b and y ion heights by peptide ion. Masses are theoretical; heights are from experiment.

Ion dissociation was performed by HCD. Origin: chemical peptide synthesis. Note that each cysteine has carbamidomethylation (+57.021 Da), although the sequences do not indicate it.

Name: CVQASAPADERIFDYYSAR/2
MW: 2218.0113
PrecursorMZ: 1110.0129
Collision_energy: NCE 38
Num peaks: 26
175.119 306 y1
246.156 55 y2
260.106 285 b2
333.188 53 y3
388.165 310 b3
459.202 116 b4
496.251 56 y4
546.234 31 b5
595.801 117 y9^2
617.271 19 b6
659.315 999 y5
660.323 994 y10^2
717.836 17 y11^2
774.342 86 y6
801.881 88 y13^2
837.400 47 y14^2
880.916 18 y15^2
900.388 10 b9
916.434 33 y16^2
921.410 90 y7
980.463 10 y17^2
1034.494 118 y8
1185.532 13 b11
1190.595 12 y9
1319.638 54 y10
1560.711 174 b14

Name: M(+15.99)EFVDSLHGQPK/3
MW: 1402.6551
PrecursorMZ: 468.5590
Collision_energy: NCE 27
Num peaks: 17
147.113 161 y1
244.166 287 y2
277.085 201 b2
283.656 370 y5^2
340.198 61 y6^2
372.224 50 y3
383.714 331 y7^2
424.154 75 b3
429.246 348 y4
441.227 636 y8^2
490.762 999 y9^2
564.296 810 y10^2
566.305 376 y5
628.817 130 y11^2
766.421 55 y7
881.448 197 y8
980.516 63 y9

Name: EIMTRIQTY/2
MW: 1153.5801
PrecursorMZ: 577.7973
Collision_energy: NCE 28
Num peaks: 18
182.081 326 y1
243.134 231 b2
283.129 410 y2
374.174 17 b3
411.187 24 y3
436.737 8 b7^2
456.734 30 y7^2
487.260 13 b8^2
513.276 4 y8^2
524.271 7 y4
631.323 70 b5
680.373 124 y5
744.407 76 b6
781.420 383 y6
872.466 264 b7
912.461 999 y7
973.514 80 b8
1025.545 16 y8

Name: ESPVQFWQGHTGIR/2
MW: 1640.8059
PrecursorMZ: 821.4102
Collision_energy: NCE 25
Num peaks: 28
175.119 53 y1
217.082 15 b2
288.203 5 y2
314.135 22 b3
345.224 60 y3
413.203 42 b4
446.272 84 y4
541.262 55 b5
551.283 18 y9^2
583.331 55 y5
615.312 125 y10^2
640.353 216 y6
664.847 16 y11^2
688.330 78 b6
713.373 999 y12^2
756.889 104 y13^2
768.411 187 y7
874.409 33 b7
954.490 325 y8
1002.468 34 b8
1059.489 6 b9
1101.559 322 y9
1196.548 32 b10
1229.617 207 y10
1297.596 24 b11
1328.686 39 y11
1425.739 28 y12
1467.702 28 b13

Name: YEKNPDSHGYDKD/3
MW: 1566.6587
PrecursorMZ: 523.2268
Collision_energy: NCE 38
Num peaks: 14
134.045 711 y1
262.140 819 y2
293.113 520 b2
367.659 274 y6^2
377.167 347 y3
411.175 546 y7^2
535.251 516 b4
574.236 496 y10^2
597.251 999 y5
638.284 336 y11^2
734.310 360 y6
821.342 395 y7
936.369 242 y8
1033.422 895 y9